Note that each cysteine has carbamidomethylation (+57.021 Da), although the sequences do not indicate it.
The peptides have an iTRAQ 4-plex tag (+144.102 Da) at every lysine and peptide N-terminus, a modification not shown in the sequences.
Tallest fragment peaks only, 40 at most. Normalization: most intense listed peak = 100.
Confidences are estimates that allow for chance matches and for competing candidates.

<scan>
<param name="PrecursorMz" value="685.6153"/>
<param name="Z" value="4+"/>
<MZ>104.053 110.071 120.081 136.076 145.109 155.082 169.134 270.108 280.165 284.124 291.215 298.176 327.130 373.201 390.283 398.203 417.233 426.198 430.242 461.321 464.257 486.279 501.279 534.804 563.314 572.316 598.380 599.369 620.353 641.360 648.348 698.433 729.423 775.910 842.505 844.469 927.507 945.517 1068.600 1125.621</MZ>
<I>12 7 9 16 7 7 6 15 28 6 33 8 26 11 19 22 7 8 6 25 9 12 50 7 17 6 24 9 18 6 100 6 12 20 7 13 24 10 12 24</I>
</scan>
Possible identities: {"VEGAFPVTMLPGDGVGPELMHAVK": "99%"}
Modifications: only the fixed ones; Molecular formula: C118[13C]6H199N29[15N]2O34S2; Precursor mass error: -2.1 ppm; Share of listed intensity explained: 86%; Backbone bonds with an ion: 16 of 23; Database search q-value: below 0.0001; Organism: Mus musculus; Residues whose order the peaks leave open: V1-G3, P6-V7, M9-L10, P11-D13, G14-V15
Identified fragments: 104.053 (M immonium), 110.071 (H immonium), 120.081 (F immonium), 145.109 (cleaved tag), 155.082 (PG internal), 270.108 (PGD internal), 280.165 (PVT-H2O internal), 284.124 (GPE internal), 291.215 (y1), 298.176 (PVT internal), 327.130 (PGDG internal), 390.283 (y2), 426.198 (PGDGV internal), 430.242 (b3), 461.321 (y3), 486.279 (y7 2+), 501.279 (b4), 534.804 (y8 2+), 563.314 (y9 2+), 598.380 (y4), 620.353 (a5), 641.360 (y11 2+), 648.348 (b5), 729.423 (y5), 775.910 (y14 2+), 842.505 (y6), 844.469 (b7), 927.507 (b8-H2O), 945.517 (b8), 1068.600 (y8), 1125.621 (y9)

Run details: Sampled organism(s): Mus musculus. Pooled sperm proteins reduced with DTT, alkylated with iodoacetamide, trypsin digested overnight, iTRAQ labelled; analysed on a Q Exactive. The sample: material: sperm; itraq mix: Cmtm4 knockout and wild type. The peptides result from digestion with trypsin. Mass spectrometer used: Q Exactive.